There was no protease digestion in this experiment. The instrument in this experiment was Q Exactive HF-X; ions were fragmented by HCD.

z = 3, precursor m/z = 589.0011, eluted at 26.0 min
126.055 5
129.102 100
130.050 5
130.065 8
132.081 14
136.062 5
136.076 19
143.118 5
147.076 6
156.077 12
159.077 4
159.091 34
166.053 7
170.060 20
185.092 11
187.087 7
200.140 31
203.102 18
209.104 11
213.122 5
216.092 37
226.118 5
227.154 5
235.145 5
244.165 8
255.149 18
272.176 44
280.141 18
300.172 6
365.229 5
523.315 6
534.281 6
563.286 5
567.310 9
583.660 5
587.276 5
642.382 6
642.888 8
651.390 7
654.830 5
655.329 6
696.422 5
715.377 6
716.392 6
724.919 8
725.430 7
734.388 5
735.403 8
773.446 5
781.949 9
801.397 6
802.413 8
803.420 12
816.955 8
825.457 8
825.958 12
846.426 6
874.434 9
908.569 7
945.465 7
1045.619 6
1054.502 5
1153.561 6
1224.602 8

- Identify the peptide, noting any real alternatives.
  [+42.0106]-AAVQRKLVHKQFNSP
Match probability: 0.99

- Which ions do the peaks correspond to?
  203.102 y2 | 185.092 b2 | 696.422 b6 | 908.569 b8 | 1045.619 b9 | 523.315 b9^2 | 651.390 b11^2 | 724.919 b12^2 | 781.949 b13^2 | 825.457 b14^2 | 642.382 b11-18^2 | 642.888 b11-17^2 | 773.446 b13-17^2 | 816.955 b14-17^2 | 825.958 b14^2 iso1

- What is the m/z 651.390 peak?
  The peak at m/z 651.390 is assigned to b11^2, which represents the first 11 residues (AAVQRKLVHKQ), charge 2+.

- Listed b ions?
  b2, b6, b8, b9, b11, b12, b13 and b14.

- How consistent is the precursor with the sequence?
  Calculated m/z 589.0004 implies an error of +1.1 ppm.